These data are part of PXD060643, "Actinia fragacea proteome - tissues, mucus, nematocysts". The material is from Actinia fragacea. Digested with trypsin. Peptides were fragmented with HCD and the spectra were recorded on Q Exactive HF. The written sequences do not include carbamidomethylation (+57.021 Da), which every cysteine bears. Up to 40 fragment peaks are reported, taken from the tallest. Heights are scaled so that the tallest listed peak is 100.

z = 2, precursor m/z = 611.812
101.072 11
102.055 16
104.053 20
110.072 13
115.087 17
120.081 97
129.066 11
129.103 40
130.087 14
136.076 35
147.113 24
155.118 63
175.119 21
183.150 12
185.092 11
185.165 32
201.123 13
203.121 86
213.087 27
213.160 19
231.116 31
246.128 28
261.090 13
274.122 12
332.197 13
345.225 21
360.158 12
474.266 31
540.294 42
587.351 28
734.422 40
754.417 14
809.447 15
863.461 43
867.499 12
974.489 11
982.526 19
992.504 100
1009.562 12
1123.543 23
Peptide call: VMEEFIEGLR
Confidence: 0.99
Modified residues: none
Formula: C54H87N13O17S
Theoretical neutral mass: 1221.6064 Da
Bond coverage: 8 of 9
Order taken from the database: G8-L9
Ions assigned:
101.072 11 none
102.055 16 immonium E
104.053 20 immonium M
110.072 13 none
115.087 17 none
120.081 97 immonium F
129.066 11 none
129.103 40 none
130.087 14 none
136.076 35 none
147.113 24 none
155.118 63 none
175.119 21 y1
183.150 12 none
185.092 11 none
185.165 32 none
201.123 13 none
203.121 86 a2
213.087 27 none
213.160 19 none
231.116 31 b2
246.128 28 none
261.090 13 internal ME
274.122 12 none
332.197 13 none
345.225 21 y3
360.158 12 b3
474.266 31 y4
540.294 42 none
587.351 28 y5
734.422 40 y6
754.417 14 none
809.447 15 none
863.461 43 y7
867.499 12 none
974.489 11 y8-H2O
982.526 19 none
992.504 100 y8
1009.562 12 none
1123.543 23 y9